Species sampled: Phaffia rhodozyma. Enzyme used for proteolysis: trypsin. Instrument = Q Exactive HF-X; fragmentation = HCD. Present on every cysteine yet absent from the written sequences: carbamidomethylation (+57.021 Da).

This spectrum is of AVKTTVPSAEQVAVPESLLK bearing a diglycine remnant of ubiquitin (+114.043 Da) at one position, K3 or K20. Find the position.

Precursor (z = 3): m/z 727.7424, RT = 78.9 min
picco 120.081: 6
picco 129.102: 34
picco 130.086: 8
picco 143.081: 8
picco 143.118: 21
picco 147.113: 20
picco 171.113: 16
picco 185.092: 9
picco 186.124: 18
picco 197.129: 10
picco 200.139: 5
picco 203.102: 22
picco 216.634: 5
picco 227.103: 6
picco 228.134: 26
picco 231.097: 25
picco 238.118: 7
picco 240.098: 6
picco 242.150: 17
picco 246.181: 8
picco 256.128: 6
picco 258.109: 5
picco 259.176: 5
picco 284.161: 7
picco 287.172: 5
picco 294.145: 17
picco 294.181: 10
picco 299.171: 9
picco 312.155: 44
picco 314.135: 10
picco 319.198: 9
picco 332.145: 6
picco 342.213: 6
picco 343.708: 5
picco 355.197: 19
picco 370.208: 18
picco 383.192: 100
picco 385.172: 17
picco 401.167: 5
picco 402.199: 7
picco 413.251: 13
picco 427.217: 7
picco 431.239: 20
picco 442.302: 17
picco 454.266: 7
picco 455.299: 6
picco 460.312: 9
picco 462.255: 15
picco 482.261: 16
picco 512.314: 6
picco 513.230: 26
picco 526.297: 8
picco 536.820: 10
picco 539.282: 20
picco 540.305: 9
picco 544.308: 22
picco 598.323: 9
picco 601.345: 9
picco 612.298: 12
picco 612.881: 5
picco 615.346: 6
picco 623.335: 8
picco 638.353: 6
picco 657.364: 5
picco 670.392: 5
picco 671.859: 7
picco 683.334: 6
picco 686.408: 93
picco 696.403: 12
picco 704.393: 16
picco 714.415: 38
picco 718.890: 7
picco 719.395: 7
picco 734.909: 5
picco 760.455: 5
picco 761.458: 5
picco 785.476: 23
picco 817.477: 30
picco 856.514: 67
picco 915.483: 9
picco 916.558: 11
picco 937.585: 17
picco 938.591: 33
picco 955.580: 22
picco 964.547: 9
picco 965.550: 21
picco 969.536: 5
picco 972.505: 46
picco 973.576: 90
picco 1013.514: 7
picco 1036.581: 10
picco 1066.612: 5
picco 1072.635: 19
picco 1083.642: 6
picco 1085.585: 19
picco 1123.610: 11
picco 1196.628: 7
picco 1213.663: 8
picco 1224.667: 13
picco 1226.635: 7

Fits K3, not K20: y6 at 686.408, b6 at 714.415 and y8 at 856.514. The site is K3, and the peptide is written AVK[GG]TTVPSAEQVAVPESLLK.

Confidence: very strong, 99%
Peak identities: 129.102 [y1-H2O]; 130.086 [y1-NH3]; 143.118 [a2]; 147.113 [y1]; 171.113 [b2]; 238.118 [int(PSA-H2O)]; 256.128 [int(PSA)]; 284.161 [int(VPS)]; 299.171 [b5-H2O(2+)]; 314.135 [int(PES)]; 343.708 [y6(2+)]; 355.197 [int(VPSA)]; 385.172 [int(PSAE)]; 413.251 [b3]; 427.217 [int(PESL)]; 442.302 [y4-H2O]; 460.312 [y4]; 513.230 [int(PSAEQ)]; 540.305 [int(PESLL)]; 544.308 [int(VK[GG]TT)]; 598.323 [b5-NH3]; 612.298 [int(PSAEQV)]; 615.346 [b5]; 686.408 [y6]; 696.403 [b6-H2O]; 714.415 [b6]; 785.476 [y7]; 856.514 [y8]; 955.580 [y9]; 969.536 [b9]; 1066.612 [y10-NH3]; 1083.642 [y10]; 1226.635 [b11]
Another precursor seems to contribute: AAVQLGWQAVHFK (2+, m/z 727.90): 143.081 [b2]; 242.150 [b3]; 294.181 [y2]; 370.208 [b4]; 431.239 [y3]; 601.345 [y5]; 915.483 [y7]; 972.505 [y8]; 1085.585 [y9]